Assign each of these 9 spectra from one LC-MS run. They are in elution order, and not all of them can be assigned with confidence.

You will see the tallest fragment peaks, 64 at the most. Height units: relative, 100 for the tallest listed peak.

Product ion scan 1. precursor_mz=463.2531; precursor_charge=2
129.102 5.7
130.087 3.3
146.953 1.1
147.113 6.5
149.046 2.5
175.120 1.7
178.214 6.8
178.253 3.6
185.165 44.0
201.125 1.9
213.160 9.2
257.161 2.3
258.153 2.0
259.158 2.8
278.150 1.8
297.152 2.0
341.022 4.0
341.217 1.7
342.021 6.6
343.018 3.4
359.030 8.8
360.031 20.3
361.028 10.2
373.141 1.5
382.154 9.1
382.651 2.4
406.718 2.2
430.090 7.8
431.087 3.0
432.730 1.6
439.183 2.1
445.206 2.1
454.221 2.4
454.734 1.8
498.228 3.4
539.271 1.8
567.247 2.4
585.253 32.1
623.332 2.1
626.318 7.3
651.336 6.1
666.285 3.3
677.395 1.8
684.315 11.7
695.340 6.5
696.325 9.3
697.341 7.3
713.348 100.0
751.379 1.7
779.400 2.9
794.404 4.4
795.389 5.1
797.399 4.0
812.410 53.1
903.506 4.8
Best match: IVSSIEQK plus a sodium ion in place of a proton (+21.982 Da), site not determined, probability 0.90
Peak labels:
129.102 5.7 <y1-H2O>
130.087 3.3 <y1-NH3>
146.953 1.1 <unassigned>
147.113 6.5 <y1>
149.046 2.5 <unassigned>
175.120 1.7 <unassigned>
178.214 6.8 <unassigned>
178.253 3.6 <unassigned>
185.165 44.0 <a2>
201.125 1.9 <SI internal>
213.160 9.2 <b2>
257.161 2.3 <y2-H2O>
258.153 2.0 <unassigned>
259.158 2.8 <unassigned>
278.150 1.8 <unassigned>
297.152 2.0 <unassigned>
341.022 4.0 <unassigned>
341.217 1.7 <unassigned>
342.021 6.6 <unassigned>
343.018 3.4 <unassigned>
359.030 8.8 <unassigned>
360.031 20.3 <unassigned>
361.028 10.2 <unassigned>
373.141 1.5 <unassigned>
382.154 9.1 <unassigned>
382.651 2.4 <unassigned>
406.718 2.2 <y7^2+>
430.090 7.8 <unassigned>
431.087 3.0 <unassigned>
432.730 1.6 <unassigned>
439.183 2.1 <SSIE(na) internal>
445.206 2.1 <unassigned>
454.221 2.4 <unassigned>
454.734 1.8 <parent-NH3^2+>
498.228 3.4 <unassigned>
539.271 1.8 <y4>
567.247 2.4 <unassigned>
585.253 32.1 <unassigned>
623.332 2.1 <unassigned>
626.318 7.3 <y5>
651.336 6.1 <b6>
666.285 3.3 <unassigned>
677.395 1.8 <unassigned>
684.315 11.7 <unassigned>
695.340 6.5 <y6-H2O>
696.325 9.3 <y6-NH3>
697.341 7.3 <unassigned>
713.348 100.0 <y6>
751.379 1.7 <unassigned>
779.400 2.9 <b7>
794.404 4.4 <y7-H2O>
795.389 5.1 <y7-NH3>
797.399 4.0 <unassigned>
812.410 53.1 <y7>
903.506 4.8 <unassigned>

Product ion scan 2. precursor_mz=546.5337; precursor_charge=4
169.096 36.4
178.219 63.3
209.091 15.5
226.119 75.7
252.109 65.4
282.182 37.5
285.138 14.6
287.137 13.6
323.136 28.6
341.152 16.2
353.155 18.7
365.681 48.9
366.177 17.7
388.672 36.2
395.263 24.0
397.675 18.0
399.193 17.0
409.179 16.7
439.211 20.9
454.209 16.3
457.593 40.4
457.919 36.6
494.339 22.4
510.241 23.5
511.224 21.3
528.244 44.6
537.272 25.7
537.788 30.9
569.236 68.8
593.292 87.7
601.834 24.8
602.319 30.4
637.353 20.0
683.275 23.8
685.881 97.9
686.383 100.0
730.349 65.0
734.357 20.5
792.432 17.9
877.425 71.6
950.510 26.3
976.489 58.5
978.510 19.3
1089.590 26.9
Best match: HNTTDDKPALLVFHGGSGSTK isolated at M+1, probability 0.90
Mods: none
Backbone bonds with an ion: 12 of 20
Peak labels:
169.096 36.4 <unassigned>
178.219 63.3 <unassigned>
209.091 15.5 <unassigned>
226.119 75.7 <unassigned>
252.109 65.4 <b2>
282.182 37.5 <PAL internal>
285.138 14.6 <FH internal>
287.137 13.6 <unassigned>
323.136 28.6 <unassigned>
341.152 16.2 <unassigned>
353.155 18.7 <b3>
365.681 48.9 <y8^2+>
366.177 17.7 <unassigned>
388.672 36.2 <unassigned>
395.263 24.0 <unassigned>
397.675 18.0 <b7-H2O^2+>
399.193 17.0 <unassigned>
409.179 16.7 <unassigned>
439.211 20.9 <y9^2+>
454.209 16.3 <b4>
457.593 40.4 <y14^3+>
457.919 36.6 <unassigned>
494.339 22.4 <PALLV internal>
510.241 23.5 <unassigned>
511.224 21.3 <unassigned>
528.244 44.6 <unassigned>
537.272 25.7 <unassigned>
537.788 30.9 <unassigned>
569.236 68.8 <b5>
593.292 87.7 <y7>
601.834 24.8 <y12^2+>
602.319 30.4 <unassigned>
637.353 20.0 <y13^2+>
683.275 23.8 <unassigned>
685.881 97.9 <y14^2+>
686.383 100.0 <y14^2+ isotope>
730.349 65.0 <y8>
734.357 20.5 <unassigned>
792.432 17.9 <unassigned>
877.425 71.6 <y9>
950.510 26.3 <unassigned>
976.489 58.5 <y10>
978.510 19.3 <unassigned>
1089.590 26.9 <y11>

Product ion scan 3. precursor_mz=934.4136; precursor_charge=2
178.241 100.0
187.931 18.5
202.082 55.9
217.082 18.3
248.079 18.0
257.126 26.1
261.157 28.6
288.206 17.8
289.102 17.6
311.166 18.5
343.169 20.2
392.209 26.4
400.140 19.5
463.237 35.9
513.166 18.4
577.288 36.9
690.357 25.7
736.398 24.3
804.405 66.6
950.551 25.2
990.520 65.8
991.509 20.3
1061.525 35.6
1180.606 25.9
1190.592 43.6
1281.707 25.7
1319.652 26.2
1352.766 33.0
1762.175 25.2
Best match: SGGMSEEEASVNLNAMNK, probability 0.99
Mods: none
Backbone bonds with an ion: 10 of 17
Peak labels:
178.241 100.0 <unassigned>
187.931 18.5 <unassigned>
202.082 55.9 <b3>
217.082 18.3 <SE internal>
248.079 18.0 <unassigned>
257.126 26.1 <unassigned>
261.157 28.6 <y2>
288.206 17.8 <unassigned>
289.102 17.6 <unassigned>
311.166 18.5 <unassigned>
343.169 20.2 <unassigned>
392.209 26.4 <unassigned>
400.140 19.5 <unassigned>
463.237 35.9 <y4>
513.166 18.4 <unassigned>
577.288 36.9 <y5>
690.357 25.7 <y6>
736.398 24.3 <unassigned>
804.405 66.6 <y7>
950.551 25.2 <unassigned>
990.520 65.8 <y9>
991.509 20.3 <unassigned>
1061.525 35.6 <y10>
1180.606 25.9 <unassigned>
1190.592 43.6 <y11>
1281.707 25.7 <unassigned>
1319.652 26.2 <y12>
1352.766 33.0 <unassigned>
1762.175 25.2 <unassigned>

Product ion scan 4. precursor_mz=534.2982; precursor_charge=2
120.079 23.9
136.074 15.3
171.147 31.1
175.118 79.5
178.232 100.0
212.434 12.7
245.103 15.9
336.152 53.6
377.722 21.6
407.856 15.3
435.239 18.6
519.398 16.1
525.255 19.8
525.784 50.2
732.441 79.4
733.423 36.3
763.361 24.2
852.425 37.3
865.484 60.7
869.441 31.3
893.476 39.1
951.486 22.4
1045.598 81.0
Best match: VVDLLAPYR + a sodium ion in place of a proton (+21.982 Da) (site open), probability 0.90
Peak labels:
120.079 23.9 <unassigned>
136.074 15.3 <immonium Y>
171.147 31.1 <a2>
175.118 79.5 <y1>
178.232 100.0 <unassigned>
212.434 12.7 <unassigned>
245.103 15.9 <unassigned>
336.152 53.6 <b3>
377.722 21.6 <unassigned>
407.856 15.3 <unassigned>
435.239 18.6 <y3>
519.398 16.1 <unassigned>
525.255 19.8 <unassigned>
525.784 50.2 <parent-NH3^2+>
732.441 79.4 <y6>
733.423 36.3 <unassigned>
763.361 24.2 <unassigned>
852.425 37.3 <y7-NH3>
865.484 60.7 <a8>
869.441 31.3 <y7>
893.476 39.1 <b8>
951.486 22.4 <y8-NH3>
1045.598 81.0 <unassigned>

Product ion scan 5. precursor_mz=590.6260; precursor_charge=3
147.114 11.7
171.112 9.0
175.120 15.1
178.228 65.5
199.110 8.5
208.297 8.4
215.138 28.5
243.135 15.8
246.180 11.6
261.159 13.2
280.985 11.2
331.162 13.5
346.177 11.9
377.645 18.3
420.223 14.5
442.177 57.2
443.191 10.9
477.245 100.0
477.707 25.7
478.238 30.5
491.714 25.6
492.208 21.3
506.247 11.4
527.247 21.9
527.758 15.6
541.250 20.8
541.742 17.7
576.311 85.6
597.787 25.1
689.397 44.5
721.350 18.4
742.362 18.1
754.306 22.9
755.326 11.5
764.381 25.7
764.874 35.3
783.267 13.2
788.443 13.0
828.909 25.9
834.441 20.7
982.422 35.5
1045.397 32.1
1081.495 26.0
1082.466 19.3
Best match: LEASSIDEVVLVGGSTR plus a calcium ion in place of two protons (+37.947 Da), site not determined, probability 0.90
Peak labels:
147.114 11.7 <unassigned>
171.112 9.0 <unassigned>
175.120 15.1 <y1>
178.228 65.5 <unassigned>
199.110 8.5 <unassigned>
208.297 8.4 <unassigned>
215.138 28.5 <a2>
243.135 15.8 <b2>
246.180 11.6 <unassigned>
261.159 13.2 <unassigned>
280.985 11.2 <unassigned>
331.162 13.5 <unassigned>
346.177 11.9 <y3-NH3>
377.645 18.3 <unassigned>
420.223 14.5 <y4>
442.177 57.2 <unassigned>
443.191 10.9 <unassigned>
477.245 100.0 <y5>
477.707 25.7 <unassigned>
478.238 30.5 <unassigned>
491.714 25.6 <unassigned>
492.208 21.3 <unassigned>
506.247 11.4 <unassigned>
527.247 21.9 <unassigned>
527.758 15.6 <unassigned>
541.250 20.8 <unassigned>
541.742 17.7 <unassigned>
576.311 85.6 <y6>
597.787 25.1 <unassigned>
689.397 44.5 <y7>
721.350 18.4 <unassigned>
742.362 18.1 <unassigned>
754.306 22.9 <b7>
755.326 11.5 <unassigned>
764.381 25.7 <y15^2+>
764.874 35.3 <unassigned>
783.267 13.2 <unassigned>
788.443 13.0 <unassigned>
828.909 25.9 <unassigned>
834.441 20.7 <unassigned>
982.422 35.5 <b9>
1045.397 32.1 <unassigned>
1081.495 26.0 <unassigned>
1082.466 19.3 <unassigned>

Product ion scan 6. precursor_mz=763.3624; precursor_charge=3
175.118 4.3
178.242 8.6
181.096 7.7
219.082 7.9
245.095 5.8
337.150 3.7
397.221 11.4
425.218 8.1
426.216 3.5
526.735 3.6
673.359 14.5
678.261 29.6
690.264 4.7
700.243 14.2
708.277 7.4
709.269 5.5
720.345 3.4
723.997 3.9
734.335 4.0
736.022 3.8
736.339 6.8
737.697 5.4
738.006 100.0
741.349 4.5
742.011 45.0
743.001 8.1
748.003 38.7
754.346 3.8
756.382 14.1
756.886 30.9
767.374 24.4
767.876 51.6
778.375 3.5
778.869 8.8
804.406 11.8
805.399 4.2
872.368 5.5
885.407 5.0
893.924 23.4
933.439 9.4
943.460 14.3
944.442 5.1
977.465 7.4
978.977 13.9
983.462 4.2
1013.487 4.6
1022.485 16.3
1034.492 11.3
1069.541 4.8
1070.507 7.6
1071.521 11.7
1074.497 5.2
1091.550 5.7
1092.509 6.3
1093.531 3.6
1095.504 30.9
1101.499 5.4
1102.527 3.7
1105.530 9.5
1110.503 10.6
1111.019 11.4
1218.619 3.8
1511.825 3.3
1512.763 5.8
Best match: none found

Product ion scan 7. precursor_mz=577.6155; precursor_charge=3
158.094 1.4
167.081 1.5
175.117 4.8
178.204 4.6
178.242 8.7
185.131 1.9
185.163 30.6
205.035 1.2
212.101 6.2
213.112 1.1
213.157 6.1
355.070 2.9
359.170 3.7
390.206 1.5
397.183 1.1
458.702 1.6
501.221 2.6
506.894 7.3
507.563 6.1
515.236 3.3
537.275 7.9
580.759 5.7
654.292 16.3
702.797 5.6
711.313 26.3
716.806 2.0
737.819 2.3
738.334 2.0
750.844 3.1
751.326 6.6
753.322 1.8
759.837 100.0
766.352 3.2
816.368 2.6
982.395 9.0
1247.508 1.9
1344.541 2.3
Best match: VIPNFMIQGGDFTNR, carrying a sodium ion in place of a proton (+21.982 Da) at an undetermined site, probability 0.90
Peak labels:
158.094 1.4 <y1-NH3>
167.081 1.5 <unassigned>
175.117 4.8 <y1>
178.204 4.6 <unassigned>
178.242 8.7 <unassigned>
185.131 1.9 <unassigned>
185.163 30.6 <a2>
205.035 1.2 <unassigned>
212.101 6.2 <PN internal>
213.112 1.1 <unassigned>
213.157 6.1 <b2>
355.070 2.9 <unassigned>
359.170 3.7 <PNF internal>
390.206 1.5 <y3>
397.183 1.1 <unassigned>
458.702 1.6 <y8^2+>
501.221 2.6 <unassigned>
506.894 7.3 <y13^3+>
507.563 6.1 <unassigned>
515.236 3.3 <y9^2+>
537.275 7.9 <y4>
580.759 5.7 <y10^2+>
654.292 16.3 <y11^2+>
702.797 5.6 <y12-NH3^2+>
711.313 26.3 <y12^2+>
716.806 2.0 <unassigned>
737.819 2.3 <unassigned>
738.334 2.0 <unassigned>
750.844 3.1 <y13-H2O^2+>
751.326 6.6 <y13-NH3^2+>
753.322 1.8 <unassigned>
759.837 100.0 <y13^2+>
766.352 3.2 <unassigned>
816.368 2.6 <y14^2+>
982.395 9.0 <unassigned>
1247.508 1.9 <unassigned>
1344.541 2.3 <unassigned>

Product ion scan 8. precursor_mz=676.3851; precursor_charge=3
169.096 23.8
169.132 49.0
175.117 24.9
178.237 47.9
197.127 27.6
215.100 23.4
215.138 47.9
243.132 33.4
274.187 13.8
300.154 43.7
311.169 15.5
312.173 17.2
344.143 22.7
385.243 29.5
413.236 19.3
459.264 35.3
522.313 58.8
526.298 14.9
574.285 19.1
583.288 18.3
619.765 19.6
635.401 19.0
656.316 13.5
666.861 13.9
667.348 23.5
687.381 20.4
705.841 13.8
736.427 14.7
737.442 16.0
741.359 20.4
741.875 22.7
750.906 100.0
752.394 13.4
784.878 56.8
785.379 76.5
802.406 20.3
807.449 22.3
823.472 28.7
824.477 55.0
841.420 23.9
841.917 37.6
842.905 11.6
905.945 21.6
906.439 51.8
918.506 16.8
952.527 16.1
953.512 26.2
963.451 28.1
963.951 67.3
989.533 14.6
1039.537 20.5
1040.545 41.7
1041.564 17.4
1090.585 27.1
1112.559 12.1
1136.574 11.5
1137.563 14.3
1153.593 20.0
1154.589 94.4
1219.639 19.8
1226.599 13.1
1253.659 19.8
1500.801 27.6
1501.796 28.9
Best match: LEGIIPALETAHALAHLEK isolated at M+1, probability 0.99
Mods: none
Backbone bonds with an ion: 10 of 18
Peak labels:
169.096 23.8 <unassigned>
169.132 49.0 <unassigned>
175.117 24.9 <unassigned>
178.237 47.9 <unassigned>
197.127 27.6 <unassigned>
215.100 23.4 <unassigned>
215.138 47.9 <a2>
243.132 33.4 <b2>
274.187 13.8 <unassigned>
300.154 43.7 <b3>
311.169 15.5 <unassigned>
312.173 17.2 <unassigned>
344.143 22.7 <unassigned>
385.243 29.5 <a4>
413.236 19.3 <b4>
459.264 35.3 <unassigned>
522.313 58.8 <unassigned>
526.298 14.9 <y4>
574.285 19.1 <unassigned>
583.288 18.3 <unassigned>
619.765 19.6 <unassigned>
635.401 19.0 <unassigned>
656.316 13.5 <unassigned>
666.861 13.9 <y12^2+>
667.348 23.5 <unassigned>
687.381 20.4 <unassigned>
705.841 13.8 <unassigned>
736.427 14.7 <unassigned>
737.442 16.0 <unassigned>
741.359 20.4 <unassigned>
741.875 22.7 <unassigned>
750.906 100.0 <y14^2+>
752.394 13.4 <unassigned>
784.878 56.8 <unassigned>
785.379 76.5 <unassigned>
802.406 20.3 <unassigned>
807.449 22.3 <y15^2+>
823.472 28.7 <unassigned>
824.477 55.0 <unassigned>
841.420 23.9 <unassigned>
841.917 37.6 <unassigned>
842.905 11.6 <unassigned>
905.945 21.6 <unassigned>
906.439 51.8 <unassigned>
918.506 16.8 <y8>
952.527 16.1 <unassigned>
953.512 26.2 <unassigned>
963.451 28.1 <unassigned>
963.951 67.3 <unassigned>
989.533 14.6 <y9>
1039.537 20.5 <unassigned>
1040.545 41.7 <unassigned>
1041.564 17.4 <unassigned>
1090.585 27.1 <y10>
1112.559 12.1 <unassigned>
1136.574 11.5 <unassigned>
1137.563 14.3 <unassigned>
1153.593 20.0 <unassigned>
1154.589 94.4 <unassigned>
1219.639 19.8 <y11>
1226.599 13.1 <unassigned>
1253.659 19.8 <unassigned>
1500.801 27.6 <y14>
1501.796 28.9 <y14 isotope>

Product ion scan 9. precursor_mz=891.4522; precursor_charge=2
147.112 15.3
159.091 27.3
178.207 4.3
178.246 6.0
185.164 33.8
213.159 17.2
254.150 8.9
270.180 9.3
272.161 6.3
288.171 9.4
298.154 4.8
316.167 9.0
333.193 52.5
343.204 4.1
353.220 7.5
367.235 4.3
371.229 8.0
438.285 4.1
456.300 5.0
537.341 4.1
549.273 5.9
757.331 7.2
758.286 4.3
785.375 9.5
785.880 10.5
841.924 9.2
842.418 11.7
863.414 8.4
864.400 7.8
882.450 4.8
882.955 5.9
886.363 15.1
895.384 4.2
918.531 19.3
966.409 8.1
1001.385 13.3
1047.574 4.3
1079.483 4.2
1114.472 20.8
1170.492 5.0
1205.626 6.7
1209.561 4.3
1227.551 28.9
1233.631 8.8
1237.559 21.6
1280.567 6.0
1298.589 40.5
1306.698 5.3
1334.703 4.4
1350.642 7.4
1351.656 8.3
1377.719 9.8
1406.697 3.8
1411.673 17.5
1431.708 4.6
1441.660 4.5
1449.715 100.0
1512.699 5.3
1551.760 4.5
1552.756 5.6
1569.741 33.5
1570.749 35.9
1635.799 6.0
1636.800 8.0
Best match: VLGTLALLDEGETDWK with a sodium ion in place of a proton (+21.982 Da); the site is not settled, probability 0.90
Peak labels:
147.112 15.3 <y1>
159.091 27.3 <immonium W>
178.207 4.3 <unassigned>
178.246 6.0 <unassigned>
185.164 33.8 <a2>
213.159 17.2 <b2>
254.150 8.9 <LGT-H2O internal>
270.180 9.3 <b3>
272.161 6.3 <LGT internal>
288.171 9.4 <unassigned>
298.154 4.8 <unassigned>
316.167 9.0 <y2-NH3>
333.193 52.5 <y2>
343.204 4.1 <unassigned>
353.220 7.5 <b4-H2O>
367.235 4.3 <unassigned>
371.229 8.0 <b4>
438.285 4.1 <unassigned>
456.300 5.0 <unassigned>
537.341 4.1 <b6-H2O>
549.273 5.9 <y4>
757.331 7.2 <unassigned>
758.286 4.3 <unassigned>
785.375 9.5 <y14^2+>
785.880 10.5 <y14^2+ isotope>
841.924 9.2 <y15^2+>
842.418 11.7 <y15^2+ isotope>
863.414 8.4 <unassigned>
864.400 7.8 <unassigned>
882.450 4.8 <parent-H2O^2+>
882.955 5.9 <parent-NH3^2+>
886.363 15.1 <y7>
895.384 4.2 <unassigned>
918.531 19.3 <unassigned>
966.409 8.1 <unassigned>
1001.385 13.3 <y8>
1047.574 4.3 <b10>
1079.483 4.2 <unassigned>
1114.472 20.8 <y9>
1170.492 5.0 <unassigned>
1205.626 6.7 <unassigned>
1209.561 4.3 <y10-H2O>
1227.551 28.9 <y10>
1233.631 8.8 <b12>
1237.559 21.6 <unassigned>
1280.567 6.0 <y11-H2O>
1298.589 40.5 <y11>
1306.698 5.3 <unassigned>
1334.703 4.4 <b13>
1350.642 7.4 <unassigned>
1351.656 8.3 <unassigned>
1377.719 9.8 <unassigned>
1406.697 3.8 <unassigned>
1411.673 17.5 <y12>
1431.708 4.6 <b14-H2O>
1441.660 4.5 <unassigned>
1449.715 100.0 <b14>
1512.699 5.3 <y13>
1551.760 4.5 <y14-H2O>
1552.756 5.6 <y14-H2O isotope>
1569.741 33.5 <y14>
1570.749 35.9 <y14 isotope>
1635.799 6.0 <b15>
1636.800 8.0 <b15 isotope>

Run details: Species sampled: Pyropia haitanensis. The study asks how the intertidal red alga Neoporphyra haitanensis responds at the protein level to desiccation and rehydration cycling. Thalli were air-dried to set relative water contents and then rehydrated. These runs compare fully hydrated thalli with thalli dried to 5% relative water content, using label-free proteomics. Experimental condition: material: thalli; treatment: desiccation to 5% relative water content. Cleavage enzyme: trypsin. Instrument: Orbitrap Fusion Lumos (fragmentation by HCD).